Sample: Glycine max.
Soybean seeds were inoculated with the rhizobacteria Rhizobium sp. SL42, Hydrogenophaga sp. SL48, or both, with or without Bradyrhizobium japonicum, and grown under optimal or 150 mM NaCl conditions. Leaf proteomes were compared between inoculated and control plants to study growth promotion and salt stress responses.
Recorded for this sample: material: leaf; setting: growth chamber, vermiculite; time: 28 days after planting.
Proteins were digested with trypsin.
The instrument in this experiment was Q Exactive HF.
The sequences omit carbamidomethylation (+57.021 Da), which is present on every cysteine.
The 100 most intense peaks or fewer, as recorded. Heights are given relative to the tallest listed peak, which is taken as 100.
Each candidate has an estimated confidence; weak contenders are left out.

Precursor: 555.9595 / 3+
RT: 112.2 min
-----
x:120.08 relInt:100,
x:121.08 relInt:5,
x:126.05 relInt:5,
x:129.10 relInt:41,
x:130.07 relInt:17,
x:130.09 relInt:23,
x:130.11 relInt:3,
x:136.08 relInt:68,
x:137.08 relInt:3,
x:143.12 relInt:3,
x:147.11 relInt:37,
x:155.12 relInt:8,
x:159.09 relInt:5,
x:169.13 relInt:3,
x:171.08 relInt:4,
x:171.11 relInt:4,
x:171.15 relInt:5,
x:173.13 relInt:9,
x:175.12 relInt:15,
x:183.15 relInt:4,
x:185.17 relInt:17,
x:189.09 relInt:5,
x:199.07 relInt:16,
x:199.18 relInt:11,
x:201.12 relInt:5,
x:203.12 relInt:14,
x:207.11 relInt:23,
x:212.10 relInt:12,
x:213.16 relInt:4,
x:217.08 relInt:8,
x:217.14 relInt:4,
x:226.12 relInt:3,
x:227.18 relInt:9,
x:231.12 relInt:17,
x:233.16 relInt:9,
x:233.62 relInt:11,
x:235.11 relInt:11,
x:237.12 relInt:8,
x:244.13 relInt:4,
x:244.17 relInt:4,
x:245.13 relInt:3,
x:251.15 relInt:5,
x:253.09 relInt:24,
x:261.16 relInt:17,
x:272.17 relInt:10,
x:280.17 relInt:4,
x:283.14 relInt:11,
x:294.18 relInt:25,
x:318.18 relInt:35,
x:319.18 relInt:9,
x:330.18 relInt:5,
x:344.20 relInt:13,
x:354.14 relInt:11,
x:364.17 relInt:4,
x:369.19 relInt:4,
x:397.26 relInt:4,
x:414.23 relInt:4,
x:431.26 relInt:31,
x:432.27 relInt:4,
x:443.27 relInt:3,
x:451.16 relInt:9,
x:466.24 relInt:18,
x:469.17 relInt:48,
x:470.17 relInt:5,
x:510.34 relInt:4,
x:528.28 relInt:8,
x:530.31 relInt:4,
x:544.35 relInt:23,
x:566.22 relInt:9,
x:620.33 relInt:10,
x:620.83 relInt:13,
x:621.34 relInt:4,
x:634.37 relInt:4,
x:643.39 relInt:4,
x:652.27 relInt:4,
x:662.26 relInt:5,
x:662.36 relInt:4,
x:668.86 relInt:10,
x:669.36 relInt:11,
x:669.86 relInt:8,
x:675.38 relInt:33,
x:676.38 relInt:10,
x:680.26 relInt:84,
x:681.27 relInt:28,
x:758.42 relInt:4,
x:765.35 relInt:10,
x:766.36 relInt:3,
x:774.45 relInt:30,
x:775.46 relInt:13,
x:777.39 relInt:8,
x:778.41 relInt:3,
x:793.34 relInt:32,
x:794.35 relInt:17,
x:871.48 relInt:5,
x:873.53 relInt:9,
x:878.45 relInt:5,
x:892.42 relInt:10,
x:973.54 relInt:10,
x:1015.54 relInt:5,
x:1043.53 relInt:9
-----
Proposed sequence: DHTDPNIVVMLIGNK
Match confidence: 0.99
Other possibilities: none
Modifications: none
Formula: C72H120N20O23S
Calculated mass: 1664.8556 Da
Explained intensity: 49%
Bonds covered: 13 of 14
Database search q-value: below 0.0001
Measured neutral mass: 1664.857 Da
Interpreted peaks: 147.11 (y1) | 261.16 (y2) | 318.18 (y3) | 431.26 (y4) | 544.35 (y5) | 675.38 (y6) | 774.45 (y7) | 873.53 (y8) | 253.09 (b2) | 354.14 (b3) | 469.17 (b4) | 566.22 (b5) | 680.26 (b6) | 793.34 (b7) | 892.42 (b8) | 129.10 (y1-H2O) | 130.09 (y1-NH3) | 244.13 (y2-NH3) | 414.23 (y4-NH3) | 451.16 (b4-H2O) | 662.26 (b6-H2O) | 652.27 (a6) | 765.35 (a7) | 330.18 (internal VVM) | 344.20 (internal VML) | 443.27 (internal IVVM) | 130.11 (y1-H2O M+1) | 319.18 (y3 M+1) | 432.27 (y4 M+1) | 470.17 (b4 M+1) | 676.38 (y6 M+1) | 681.27 (b6 M+1) | 766.36 (a7 M+1) | 775.46 (y7 M+1) | 794.35 (b7 M+1)